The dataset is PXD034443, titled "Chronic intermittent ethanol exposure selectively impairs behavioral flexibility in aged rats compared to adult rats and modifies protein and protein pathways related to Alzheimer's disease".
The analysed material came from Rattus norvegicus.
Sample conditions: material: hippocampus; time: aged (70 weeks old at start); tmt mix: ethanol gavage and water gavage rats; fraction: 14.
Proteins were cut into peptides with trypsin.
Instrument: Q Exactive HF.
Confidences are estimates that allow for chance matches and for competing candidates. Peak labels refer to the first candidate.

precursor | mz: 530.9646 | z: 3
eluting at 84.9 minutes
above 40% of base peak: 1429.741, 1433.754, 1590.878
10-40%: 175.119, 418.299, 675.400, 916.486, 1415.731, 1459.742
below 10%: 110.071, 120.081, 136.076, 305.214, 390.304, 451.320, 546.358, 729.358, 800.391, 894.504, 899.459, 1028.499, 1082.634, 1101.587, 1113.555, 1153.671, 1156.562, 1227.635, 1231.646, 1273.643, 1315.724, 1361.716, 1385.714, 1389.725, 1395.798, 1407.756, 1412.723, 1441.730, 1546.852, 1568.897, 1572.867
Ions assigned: y1 (175.119) | y8 (894.504) | b1 (418.299) | b2 (546.358) | b7 (1101.587) | b9 (1315.724) | y9-17 (1028.499) | y10-17 (1156.562) | a1 (390.304) | precursor (1590.878) | imm(F) (120.081) | intact tag (305.214)
Best match: (tmtpro)-LQEVASFITTR with a sodium ion in place of a proton (+21.982 Da) (unlocalised) (40%)
Neutral mass: 1589.872 Da